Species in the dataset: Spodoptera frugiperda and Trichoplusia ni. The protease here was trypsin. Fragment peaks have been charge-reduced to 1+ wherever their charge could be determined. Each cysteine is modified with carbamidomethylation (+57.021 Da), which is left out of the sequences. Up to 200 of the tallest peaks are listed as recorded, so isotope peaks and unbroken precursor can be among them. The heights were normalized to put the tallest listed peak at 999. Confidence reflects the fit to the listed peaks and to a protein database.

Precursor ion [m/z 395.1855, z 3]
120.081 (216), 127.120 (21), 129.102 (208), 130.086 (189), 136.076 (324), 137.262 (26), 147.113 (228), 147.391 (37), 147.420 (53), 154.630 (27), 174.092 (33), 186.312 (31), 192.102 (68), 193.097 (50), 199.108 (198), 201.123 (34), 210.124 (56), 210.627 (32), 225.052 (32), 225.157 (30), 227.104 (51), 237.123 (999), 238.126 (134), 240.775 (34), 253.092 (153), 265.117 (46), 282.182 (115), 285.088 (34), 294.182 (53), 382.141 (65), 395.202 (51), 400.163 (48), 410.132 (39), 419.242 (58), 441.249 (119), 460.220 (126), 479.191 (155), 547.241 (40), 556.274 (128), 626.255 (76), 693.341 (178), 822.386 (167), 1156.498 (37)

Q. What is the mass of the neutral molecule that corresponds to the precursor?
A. Multiplying (m/z − 1.00728) by 3 gives a neutral mass of 1182.535 Da.

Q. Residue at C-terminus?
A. Lysine (K)

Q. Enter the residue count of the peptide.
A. It contains 9 residues.

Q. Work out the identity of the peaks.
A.
147.113 y1 +K
294.182 y2 +F
441.249 y3 +F
556.274 y4 +D
693.341 y5 +H
822.386 y6 +E
460.220 y7++ +P
265.117 b2 +TY
129.102 y1-H2O
130.086 y1-NH3
237.123 a2
199.108 int(PE-CO)
227.104 int(PE)
253.092 int(HD)
400.163 int(HDF)
479.191 int(PEHD)
626.255 int(PEHDF)
120.081 Imm-F
136.076 Imm-Y
238.126 a2 M+1

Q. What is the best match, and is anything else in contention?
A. TYPEHDFFK - 99%

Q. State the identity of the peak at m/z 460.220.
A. m/z 460.220 is assigned as y7++, that is, the last 7 residues (PEHDFFK), charge 2+.

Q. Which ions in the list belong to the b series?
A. b2.

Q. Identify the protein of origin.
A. Ecotropic viral integration site 5 ortholog isoform X1 (LOC118262603, A0A9R0EF62, Spodoptera frugiperda), residues 191 to 199; the same sequence is also encoded elsewhere (other genes: 2).

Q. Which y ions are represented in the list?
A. y1, y2, y3, y4, y5, y6 and y7.